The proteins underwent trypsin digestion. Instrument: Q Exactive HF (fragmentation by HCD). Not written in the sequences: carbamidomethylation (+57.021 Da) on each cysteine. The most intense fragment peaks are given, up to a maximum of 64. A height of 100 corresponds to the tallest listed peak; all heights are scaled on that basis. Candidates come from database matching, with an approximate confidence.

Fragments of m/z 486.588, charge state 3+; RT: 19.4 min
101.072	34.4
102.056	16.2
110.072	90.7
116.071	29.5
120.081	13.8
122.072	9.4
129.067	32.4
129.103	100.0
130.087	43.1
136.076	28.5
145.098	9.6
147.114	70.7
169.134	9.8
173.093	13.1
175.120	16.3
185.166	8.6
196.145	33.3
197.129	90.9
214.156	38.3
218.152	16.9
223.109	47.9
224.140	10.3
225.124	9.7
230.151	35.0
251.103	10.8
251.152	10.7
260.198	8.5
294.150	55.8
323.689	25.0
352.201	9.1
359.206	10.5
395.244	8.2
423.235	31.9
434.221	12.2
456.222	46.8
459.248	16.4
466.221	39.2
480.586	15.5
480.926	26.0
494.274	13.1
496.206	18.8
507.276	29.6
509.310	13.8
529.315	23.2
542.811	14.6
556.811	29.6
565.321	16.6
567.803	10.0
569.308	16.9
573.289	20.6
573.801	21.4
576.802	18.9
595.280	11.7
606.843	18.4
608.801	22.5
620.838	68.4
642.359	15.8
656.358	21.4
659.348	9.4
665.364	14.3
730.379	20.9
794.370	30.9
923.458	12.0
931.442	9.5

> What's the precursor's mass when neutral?
1456.742 Da; that is (m/z − 1.00728) times 3.

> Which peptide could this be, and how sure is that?
QIATLHAQVSDM[Oxidation]K, 99%

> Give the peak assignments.
147.114 = y1; 294.150 = y2; 496.206 = y4; 595.280 = y5; 794.370 = y7; 931.442 = y8; 466.221 = y8++; 573.289 = y10++; 608.801 = y11++; 129.103 = y1-H2O; 130.087 = y1-NH3; 230.151 = y2-CH4SO; 730.379 = y7-CH4SO; 434.221 = y8-CH4SO++; 224.140 = b2-H2O; 225.124 = b2-NH3; 509.310 = b5-H2O; 323.689 = b6-H2O++; 359.206 = b7-H2O++; 423.235 = b8-H2O++; 573.801 = b11-H2O++; 101.072 = a1; 214.156 = a2; 480.586 = prec-H2O+++; 352.201 = internal-TLH; 110.072 = immonium H

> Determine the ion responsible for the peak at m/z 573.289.
The signal at m/z 573.289 corresponds to y10++, namely the last 10 residues (TLHAQVSDMK), charge 2+.